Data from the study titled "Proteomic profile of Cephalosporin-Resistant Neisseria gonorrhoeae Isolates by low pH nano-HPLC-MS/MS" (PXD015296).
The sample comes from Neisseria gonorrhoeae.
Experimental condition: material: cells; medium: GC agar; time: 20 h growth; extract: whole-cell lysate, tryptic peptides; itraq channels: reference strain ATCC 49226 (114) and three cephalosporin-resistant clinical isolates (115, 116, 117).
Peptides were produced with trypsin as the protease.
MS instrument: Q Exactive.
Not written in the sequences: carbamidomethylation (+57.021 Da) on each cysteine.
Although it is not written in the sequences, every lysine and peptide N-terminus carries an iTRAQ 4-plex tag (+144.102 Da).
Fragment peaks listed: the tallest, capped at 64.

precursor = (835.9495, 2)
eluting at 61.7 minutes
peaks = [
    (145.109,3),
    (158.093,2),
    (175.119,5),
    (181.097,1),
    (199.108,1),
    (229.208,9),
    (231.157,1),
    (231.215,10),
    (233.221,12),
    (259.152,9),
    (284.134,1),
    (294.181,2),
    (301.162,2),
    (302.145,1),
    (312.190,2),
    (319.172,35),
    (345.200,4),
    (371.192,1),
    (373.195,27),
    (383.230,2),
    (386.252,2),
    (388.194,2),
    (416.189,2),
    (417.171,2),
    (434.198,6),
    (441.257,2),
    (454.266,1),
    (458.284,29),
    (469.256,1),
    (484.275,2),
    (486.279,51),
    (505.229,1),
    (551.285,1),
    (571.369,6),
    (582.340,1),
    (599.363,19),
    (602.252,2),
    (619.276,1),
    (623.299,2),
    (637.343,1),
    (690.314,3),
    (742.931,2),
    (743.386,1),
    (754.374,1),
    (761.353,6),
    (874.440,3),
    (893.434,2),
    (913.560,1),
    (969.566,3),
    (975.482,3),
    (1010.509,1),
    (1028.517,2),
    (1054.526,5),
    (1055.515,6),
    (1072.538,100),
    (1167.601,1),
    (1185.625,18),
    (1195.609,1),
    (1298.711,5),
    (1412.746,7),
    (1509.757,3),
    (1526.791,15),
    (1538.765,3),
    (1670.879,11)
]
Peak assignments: 175.12 y1 | 319.17 y3 | 434.20 y4 | 619.28 y6 | 690.31 y7 | 761.35 y8 | 874.44 y9 | 975.48 y10 | 1072.54 y11 | 1185.63 y12 | 1298.71 y13 | 1412.75 y14 | 259.15 b1 | 373.20 b2 | 486.28 b3 | 599.36 b4 | 158.09 y1-NH3 | 301.16 y3-H2O | 302.15 y3-NH3 | 416.19 y4-H2O | 417.17 y4-NH3 | 602.25 y6-NH3 | 1054.53 y11-H2O | 1055.52 y11-NH3 | 1167.60 y12-H2O | 469.26 b3-NH3 | 582.34 b4-NH3 | 231.16 a1 | 345.20 a2 | 458.28 a3 | 571.37 a4 | 181.10 PT-H2O internal | 199.11 PT internal | 294.18 LPT-H2O internal | 312.19 LPT internal | 383.23 PTLA internal | 454.27 PTLAA internal | 145.11 whole tag
Best hit: NNLLPTLAANAN[Deamidated]GSR, secure
Mods: deamidation on N12
Precursor mass error: -1.5 ppm
Share of listed intensity explained: 80%
Residues whose order the peaks leave open: N10-A11, G13-S14